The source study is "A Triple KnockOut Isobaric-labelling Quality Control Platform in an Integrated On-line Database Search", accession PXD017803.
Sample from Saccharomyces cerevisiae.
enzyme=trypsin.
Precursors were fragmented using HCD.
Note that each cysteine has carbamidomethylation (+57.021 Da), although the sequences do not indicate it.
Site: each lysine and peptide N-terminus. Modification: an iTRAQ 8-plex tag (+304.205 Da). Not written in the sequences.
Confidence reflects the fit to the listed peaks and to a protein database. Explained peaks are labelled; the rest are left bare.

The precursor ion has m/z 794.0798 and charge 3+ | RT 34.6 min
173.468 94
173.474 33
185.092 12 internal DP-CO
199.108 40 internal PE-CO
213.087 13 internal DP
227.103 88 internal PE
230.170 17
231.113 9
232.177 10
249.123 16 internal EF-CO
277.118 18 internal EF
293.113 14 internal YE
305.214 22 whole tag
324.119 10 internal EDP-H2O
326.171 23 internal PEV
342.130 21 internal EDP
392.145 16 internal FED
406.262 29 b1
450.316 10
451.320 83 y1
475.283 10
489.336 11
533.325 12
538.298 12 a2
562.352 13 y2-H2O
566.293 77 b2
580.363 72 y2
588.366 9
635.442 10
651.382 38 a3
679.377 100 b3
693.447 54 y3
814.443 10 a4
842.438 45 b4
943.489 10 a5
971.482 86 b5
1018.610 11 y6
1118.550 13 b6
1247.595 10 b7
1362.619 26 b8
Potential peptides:
1. TCIYEFEDPEVLEK, probability 0.99
Mods: only the fixed ones; Theoretical neutral mass: 2379.2129 Da; Cleavages seen: 11 of 13; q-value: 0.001; Protein match: RNA annealing protein YRA2 (YRA2, P36036); Residues: 103-116; Organism: Saccharomyces cerevisiae